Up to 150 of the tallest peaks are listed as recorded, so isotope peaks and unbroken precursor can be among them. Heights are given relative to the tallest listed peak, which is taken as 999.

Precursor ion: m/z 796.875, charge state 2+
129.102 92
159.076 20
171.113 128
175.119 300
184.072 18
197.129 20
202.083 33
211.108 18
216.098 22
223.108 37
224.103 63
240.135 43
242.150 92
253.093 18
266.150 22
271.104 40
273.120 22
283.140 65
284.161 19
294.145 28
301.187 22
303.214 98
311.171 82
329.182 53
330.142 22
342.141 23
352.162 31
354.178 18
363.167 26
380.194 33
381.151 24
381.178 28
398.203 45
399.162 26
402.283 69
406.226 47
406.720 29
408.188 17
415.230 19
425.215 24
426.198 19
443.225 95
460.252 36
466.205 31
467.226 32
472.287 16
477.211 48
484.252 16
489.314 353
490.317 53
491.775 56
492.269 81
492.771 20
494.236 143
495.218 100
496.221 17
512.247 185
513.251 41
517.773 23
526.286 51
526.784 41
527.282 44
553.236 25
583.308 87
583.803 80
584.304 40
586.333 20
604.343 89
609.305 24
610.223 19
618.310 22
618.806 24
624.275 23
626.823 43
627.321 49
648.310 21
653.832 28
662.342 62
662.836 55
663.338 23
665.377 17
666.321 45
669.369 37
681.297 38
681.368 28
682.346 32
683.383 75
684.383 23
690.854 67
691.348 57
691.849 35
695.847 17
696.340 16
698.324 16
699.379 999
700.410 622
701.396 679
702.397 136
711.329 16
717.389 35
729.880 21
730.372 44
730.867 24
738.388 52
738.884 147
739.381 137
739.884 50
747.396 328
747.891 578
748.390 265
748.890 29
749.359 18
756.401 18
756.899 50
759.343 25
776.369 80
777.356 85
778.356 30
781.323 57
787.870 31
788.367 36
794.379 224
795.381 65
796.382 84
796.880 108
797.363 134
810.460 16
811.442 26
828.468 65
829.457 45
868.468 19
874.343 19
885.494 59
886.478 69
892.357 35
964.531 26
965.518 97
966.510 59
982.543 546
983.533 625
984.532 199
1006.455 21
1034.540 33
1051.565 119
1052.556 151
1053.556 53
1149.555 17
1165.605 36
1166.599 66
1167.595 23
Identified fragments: -
Matches: unidentified

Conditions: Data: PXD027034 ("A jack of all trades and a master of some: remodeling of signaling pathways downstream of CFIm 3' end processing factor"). Taxon: Homo sapiens. Experimental condition: material: cultured cells (cell line). Acquisition was done on Q Exactive HF.